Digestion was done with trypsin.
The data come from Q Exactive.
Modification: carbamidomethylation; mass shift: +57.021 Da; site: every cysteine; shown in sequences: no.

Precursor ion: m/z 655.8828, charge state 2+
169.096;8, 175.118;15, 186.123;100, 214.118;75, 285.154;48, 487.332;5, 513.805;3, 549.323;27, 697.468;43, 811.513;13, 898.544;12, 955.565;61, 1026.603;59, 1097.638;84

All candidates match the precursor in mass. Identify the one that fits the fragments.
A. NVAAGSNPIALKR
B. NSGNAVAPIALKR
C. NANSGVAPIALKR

The answer is A. Matched b and y ion counts: 12 for A, 3 for B and 3 for C.

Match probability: 99%
Peak annotations:
a2	186.123
y11	1097.638
b2	214.118
y9	955.565
y10	1026.603
b3	285.154
y6	697.468
y11²⁺	549.323
y1	175.118
y7	811.513
y8	898.544
y4	487.332
y10²⁺	513.805